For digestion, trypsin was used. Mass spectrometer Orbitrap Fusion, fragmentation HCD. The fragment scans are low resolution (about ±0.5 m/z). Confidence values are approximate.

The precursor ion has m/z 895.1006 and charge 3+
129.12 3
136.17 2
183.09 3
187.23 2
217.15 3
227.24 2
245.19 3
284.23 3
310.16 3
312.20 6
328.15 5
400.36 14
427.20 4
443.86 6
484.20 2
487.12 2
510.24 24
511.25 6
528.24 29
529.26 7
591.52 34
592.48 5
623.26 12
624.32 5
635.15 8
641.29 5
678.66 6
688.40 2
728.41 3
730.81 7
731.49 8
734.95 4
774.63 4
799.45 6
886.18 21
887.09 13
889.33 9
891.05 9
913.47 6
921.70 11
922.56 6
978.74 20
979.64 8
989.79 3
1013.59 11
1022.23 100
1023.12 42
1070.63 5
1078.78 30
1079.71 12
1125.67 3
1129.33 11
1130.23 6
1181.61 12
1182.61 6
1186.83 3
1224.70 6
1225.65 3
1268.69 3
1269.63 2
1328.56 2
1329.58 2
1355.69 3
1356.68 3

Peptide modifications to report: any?
Yes, it has cyclisation to pyroglutamate on the N-terminus.

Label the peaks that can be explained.
400.36 (y3 +PRK); 799.45 (y7); 443.86 (y8(2+) +S); 1181.61 (y11 +PPT); 1268.69 (y12 +S); 1355.69 (y13 +S); 678.66 (y13(2+)); 734.95 (y14(2+) +L); 886.18 (y17(2+) +SSQ); 921.70 (y18(2+) +A); 978.74 (y19(2+) +N); 1022.23 (y20(2+) +S); 1078.78 (y21(2+) +I); 1129.33 (y22(2+) +T); 1186.83 (y23(2+) +D); 183.09 (b2 +(pyro)-QA); 312.20 (b3 +E); 427.20 (b4 +D); 528.24 (b5 +T); 641.29 (b6 +I); 728.41 (b7 +S); 913.47 (b9 +NA); 1328.56 (b13); 129.12 (y1-18); 510.24 (b5-18); 623.26 (b6-18); 284.23 (a3); 889.33 (parent-18(3+)); 529.26 (b5 isotope); 1182.61 (y11 isotope); 1269.63 (y12 isotope); 1356.68 (y13 isotope)

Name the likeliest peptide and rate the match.
(pyro)-QAEDTISNASSQLSSPPTSPQSSPRK
Reliability: 0.99

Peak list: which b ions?
b2, b3, b4, b5, b6, b7, b9 and b13.

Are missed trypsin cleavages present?
n = 1; after R25.

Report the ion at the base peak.
Ion: y20(2+). m/z: 1022.23. Corresponds to the last 20 residues (SNASSQLSSPPTSPQSSPRK), charge 2+.

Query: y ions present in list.
y3, y7, y8, y11, y12, y13, y14, y17, y18, y19, y20, y21, y22 and y23.